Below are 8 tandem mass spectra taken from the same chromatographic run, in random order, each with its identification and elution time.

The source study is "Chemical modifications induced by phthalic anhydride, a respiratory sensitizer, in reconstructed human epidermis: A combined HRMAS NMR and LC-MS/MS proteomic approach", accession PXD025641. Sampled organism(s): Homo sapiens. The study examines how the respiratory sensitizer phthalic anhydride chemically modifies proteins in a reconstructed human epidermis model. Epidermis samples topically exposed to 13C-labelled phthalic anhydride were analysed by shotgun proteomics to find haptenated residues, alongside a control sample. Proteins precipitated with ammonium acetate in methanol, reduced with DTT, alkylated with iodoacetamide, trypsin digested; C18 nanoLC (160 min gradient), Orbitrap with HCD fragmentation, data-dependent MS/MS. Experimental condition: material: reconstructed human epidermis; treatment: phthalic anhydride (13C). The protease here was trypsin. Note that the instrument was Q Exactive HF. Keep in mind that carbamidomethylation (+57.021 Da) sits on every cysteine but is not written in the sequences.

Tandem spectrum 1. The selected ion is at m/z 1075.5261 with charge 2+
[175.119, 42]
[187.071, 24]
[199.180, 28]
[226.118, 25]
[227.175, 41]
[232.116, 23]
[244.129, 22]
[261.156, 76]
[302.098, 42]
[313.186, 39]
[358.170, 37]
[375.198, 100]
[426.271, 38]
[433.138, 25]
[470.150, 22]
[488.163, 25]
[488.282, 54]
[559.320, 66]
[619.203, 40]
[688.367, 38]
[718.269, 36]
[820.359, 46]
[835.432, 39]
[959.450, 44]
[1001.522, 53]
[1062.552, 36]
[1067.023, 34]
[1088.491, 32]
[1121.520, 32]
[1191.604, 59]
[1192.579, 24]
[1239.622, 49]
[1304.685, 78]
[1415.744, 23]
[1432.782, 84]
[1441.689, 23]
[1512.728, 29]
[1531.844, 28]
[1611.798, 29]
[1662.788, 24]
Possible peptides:
* GEDGEMVKLENLFEALNNK (confidence 0.99)
What each peak is: 187.071 is b2, 244.129 is y2-NH3, 261.156 is y2, 302.098 is b3, 358.170 is y3-NH3, 375.198 is y3, 433.138 is internal DGEM, 470.150 is b5-H2O, 488.163 is b5, 488.282 is y4, 559.320 is y5, 619.203 is b6, 688.367 is y6, 718.269 is b7, 835.432 is y7, 959.450 is b9, 1062.552 is y9, 1067.023 is p-NH3++, 1088.491 is b10, 1191.604 is y10, 1304.685 is y11, 1415.744 is y12-NH3, 1432.782 is y12, 1531.844 is y13
Retention time: 136.6 min

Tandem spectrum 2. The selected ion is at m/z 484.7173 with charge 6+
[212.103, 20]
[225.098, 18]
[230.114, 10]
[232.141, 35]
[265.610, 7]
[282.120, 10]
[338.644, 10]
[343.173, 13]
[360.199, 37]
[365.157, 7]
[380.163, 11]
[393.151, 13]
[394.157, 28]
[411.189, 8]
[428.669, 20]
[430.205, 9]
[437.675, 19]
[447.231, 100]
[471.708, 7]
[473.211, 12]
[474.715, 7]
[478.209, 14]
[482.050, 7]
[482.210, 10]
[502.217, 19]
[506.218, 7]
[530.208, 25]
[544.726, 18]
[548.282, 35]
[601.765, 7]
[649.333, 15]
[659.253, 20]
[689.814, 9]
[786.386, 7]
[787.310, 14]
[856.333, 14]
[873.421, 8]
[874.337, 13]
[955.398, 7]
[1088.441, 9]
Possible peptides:
* (-17.03)-QGSHHEQSVDRSGHSGSHHSHTTSQGR (confidence 0.99)
What each peak is: 225.098 is internal SH, 232.141 is y2, 265.610 is b5++, 282.120 is internal GSH, 343.173 is y3-NH3, 360.199 is y3, 365.157 is a4, 393.151 is b4, 394.157 is b7++, 428.669 is b8-H2O++, 430.205 is y4-NH3, 437.675 is b8++, 447.231 is y4, 478.209 is b9-H2O++, 502.217 is a5, 530.208 is b5, 544.726 is b10++, 548.282 is y5, 649.333 is y6, 659.253 is b6, 689.814 is y13++, 786.386 is y7, 787.310 is b7, 856.333 is b8-H2O, 873.421 is y8, 874.337 is b8, 955.398 is b9-H2O, 1088.441 is b10
Retention time: 15.3 min

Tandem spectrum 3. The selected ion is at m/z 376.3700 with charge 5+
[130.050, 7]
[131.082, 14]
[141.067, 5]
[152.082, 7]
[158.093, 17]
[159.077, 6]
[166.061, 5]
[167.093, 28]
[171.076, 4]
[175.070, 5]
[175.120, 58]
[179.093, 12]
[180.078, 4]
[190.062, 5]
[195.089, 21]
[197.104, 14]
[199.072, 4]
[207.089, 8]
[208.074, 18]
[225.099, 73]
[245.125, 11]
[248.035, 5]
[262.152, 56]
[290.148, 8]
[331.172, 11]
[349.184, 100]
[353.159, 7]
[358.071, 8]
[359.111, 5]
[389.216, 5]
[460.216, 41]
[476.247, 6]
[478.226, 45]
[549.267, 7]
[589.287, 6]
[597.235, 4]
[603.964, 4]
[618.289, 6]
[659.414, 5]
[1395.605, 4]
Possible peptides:
* SHQEDRASHGHSAESSR (confidence 0.99)
What each peak is: 131.082 is internal AS-CO, 141.067 is internal AS-H2O, 158.093 is y1-NH3, 159.077 is internal AS, 167.093 is internal HG-CO, 175.070 is internal SS, 175.120 is y1, 195.089 is internal HG, 197.104 is a2, 207.089 is b2-H2O, 225.099 is b2, 245.125 is y2-NH3, 262.152 is y2, 331.172 is y3-H2O, 349.184 is y3, 353.159 is b3, 460.216 is y4-H2O, 478.226 is y4, 549.267 is y5, 597.235 is b5, 618.289 is y6-H2O
Retention time: 9.9 min

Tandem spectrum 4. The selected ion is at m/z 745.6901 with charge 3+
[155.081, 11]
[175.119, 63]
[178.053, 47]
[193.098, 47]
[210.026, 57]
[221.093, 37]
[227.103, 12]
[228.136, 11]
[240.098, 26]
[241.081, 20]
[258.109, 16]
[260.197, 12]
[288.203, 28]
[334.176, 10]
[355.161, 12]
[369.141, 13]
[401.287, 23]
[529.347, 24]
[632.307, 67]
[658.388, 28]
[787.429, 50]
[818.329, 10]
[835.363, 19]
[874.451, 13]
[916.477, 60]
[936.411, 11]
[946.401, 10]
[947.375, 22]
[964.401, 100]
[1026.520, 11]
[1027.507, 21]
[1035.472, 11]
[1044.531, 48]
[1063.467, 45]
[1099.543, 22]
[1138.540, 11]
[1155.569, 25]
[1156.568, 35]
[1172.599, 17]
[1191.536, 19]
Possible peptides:
* QYREEEEVQQEEEQLLR (confidence 0.99)
What each peak is: 175.119 is y1, 228.136 is internal VQ, 240.098 is internal QE-H2O, 258.109 is internal QE, 288.203 is y2, 401.287 is y3, 529.347 is y4, 658.388 is y5, 787.429 is y6, 818.329 is b6-NH3, 835.363 is b6, 916.477 is y7, 936.411 is a7, 946.401 is b7-H2O, 947.375 is b7-NH3, 964.401 is b7, 1026.520 is y8-H2O, 1027.507 is y8-NH3, 1035.472 is a8, 1044.531 is y8, 1063.467 is b8, 1155.569 is y9-NH3, 1172.599 is y9, 1191.536 is b9
Likely also present: GYLGPEQLPDCLK (2+), giving 221.093 is b2, 260.197 is y2, 334.176 is b3, 632.307 is y5, 1099.543 is y9, 1156.568 is y10
Retention time: 109.2 min

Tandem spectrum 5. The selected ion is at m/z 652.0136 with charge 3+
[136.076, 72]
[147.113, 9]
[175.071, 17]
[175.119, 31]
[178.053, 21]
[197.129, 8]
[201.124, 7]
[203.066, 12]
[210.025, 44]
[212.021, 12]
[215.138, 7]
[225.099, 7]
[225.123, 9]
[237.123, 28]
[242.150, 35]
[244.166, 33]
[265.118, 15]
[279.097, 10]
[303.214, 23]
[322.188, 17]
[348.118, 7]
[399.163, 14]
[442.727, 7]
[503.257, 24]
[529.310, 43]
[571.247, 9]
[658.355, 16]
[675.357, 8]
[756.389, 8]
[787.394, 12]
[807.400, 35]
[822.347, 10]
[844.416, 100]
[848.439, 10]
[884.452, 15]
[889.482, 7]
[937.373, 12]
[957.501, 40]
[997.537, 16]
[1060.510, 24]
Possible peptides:
* LQQKEEQLLGEEPEKR (confidence 0.99)
What each peak is: 175.119 is y1, 225.123 is b2-NH3, 242.150 is b2, 303.214 is y2, 442.727 is b7++, 529.310 is y4, 658.355 is y5, 756.389 is b6, 787.394 is y6, 844.416 is y7, 848.439 is y14-NH3++, 884.452 is b7, 957.501 is y8, 997.537 is b8
Retention time: 56.4 min

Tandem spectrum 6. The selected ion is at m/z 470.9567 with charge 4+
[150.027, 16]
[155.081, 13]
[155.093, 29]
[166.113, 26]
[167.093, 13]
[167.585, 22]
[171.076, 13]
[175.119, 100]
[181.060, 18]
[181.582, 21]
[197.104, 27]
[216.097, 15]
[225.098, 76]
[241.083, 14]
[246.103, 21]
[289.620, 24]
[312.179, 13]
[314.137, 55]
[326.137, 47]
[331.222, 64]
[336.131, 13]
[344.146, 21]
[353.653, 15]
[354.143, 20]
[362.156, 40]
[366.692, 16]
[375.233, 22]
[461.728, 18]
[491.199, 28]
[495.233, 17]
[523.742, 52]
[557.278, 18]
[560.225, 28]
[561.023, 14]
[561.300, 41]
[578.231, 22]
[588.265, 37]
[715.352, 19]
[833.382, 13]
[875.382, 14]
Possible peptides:
* HSHESQEGPCGTQDRR (confidence 0.99)
What each peak is: 155.081 is internal GP, 166.113 is y2++, 175.119 is y1, 181.582 is b3++, 197.104 is a2, 216.097 is internal SQ, 225.098 is b2, 246.103 is b4++, 289.620 is b5++, 331.222 is y2, 336.131 is internal SHE-H2O, 344.146 is b3-H2O, 353.653 is b6++, 354.143 is internal SHE, 362.156 is b3, 366.692 is y6++, 491.199 is b4, 495.233 is y8++, 523.742 is y9++, 557.278 is y4-NH3, 560.225 is b5-H2O, 578.231 is b5, 588.265 is y10++, 715.352 is y6-NH3, 875.382 is y7-NH3
Retention time: 13.3 min

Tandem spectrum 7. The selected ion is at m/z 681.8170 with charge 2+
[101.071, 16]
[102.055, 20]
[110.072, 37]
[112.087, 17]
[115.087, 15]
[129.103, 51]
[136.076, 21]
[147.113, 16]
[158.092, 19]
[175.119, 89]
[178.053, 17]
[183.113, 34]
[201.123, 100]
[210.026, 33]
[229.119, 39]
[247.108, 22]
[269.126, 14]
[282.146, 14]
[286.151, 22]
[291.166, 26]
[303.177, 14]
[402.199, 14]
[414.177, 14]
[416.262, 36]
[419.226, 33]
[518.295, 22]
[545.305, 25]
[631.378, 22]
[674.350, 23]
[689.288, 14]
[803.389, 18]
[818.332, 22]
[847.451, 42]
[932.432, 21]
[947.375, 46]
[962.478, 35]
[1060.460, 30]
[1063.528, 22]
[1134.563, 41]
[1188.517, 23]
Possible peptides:
* (-17.03)-QYREEEELQR (confidence 0.99)
What each peak is: 101.071 is immonium Q, 102.055 is immonium E, 112.087 is immonium R-NH3, 136.076 is immonium Y, 158.092 is y1-NH3, 175.119 is y1, 247.108 is a2, 286.151 is y2-NH3, 303.177 is y2, 402.199 is y6++, 414.177 is b3-NH3, 416.262 is y3, 545.305 is y4, 674.350 is y5, 689.288 is b5, 803.389 is y6, 818.332 is b6, 932.432 is y7, 947.375 is b7, 1060.460 is b8, 1188.517 is b9
Retention time: 65.7 min

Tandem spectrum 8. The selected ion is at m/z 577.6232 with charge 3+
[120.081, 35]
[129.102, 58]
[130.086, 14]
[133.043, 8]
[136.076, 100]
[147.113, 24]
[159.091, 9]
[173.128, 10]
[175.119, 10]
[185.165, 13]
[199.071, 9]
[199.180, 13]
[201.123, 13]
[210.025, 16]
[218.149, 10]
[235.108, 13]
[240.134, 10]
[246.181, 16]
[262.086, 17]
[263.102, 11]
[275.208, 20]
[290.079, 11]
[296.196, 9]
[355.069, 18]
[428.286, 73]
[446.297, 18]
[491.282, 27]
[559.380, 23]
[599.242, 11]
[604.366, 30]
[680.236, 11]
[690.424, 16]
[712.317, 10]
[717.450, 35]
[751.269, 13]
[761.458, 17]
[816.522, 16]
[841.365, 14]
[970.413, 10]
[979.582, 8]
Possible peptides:
* SETHGSLEEAMLTVVK (confidence 0.90)
What each peak is: 129.102 is y1-H2O, 130.086 is y1-NH3, 147.113 is y1, 173.128 is y3++, 199.071 is b2-H2O, 246.181 is y2, 428.286 is y4-H2O, 446.297 is y4, 559.380 is y5, 599.242 is b6, 690.424 is y6, 761.458 is y7, 841.365 is b8, 970.413 is b9
Retention time: 111.3 min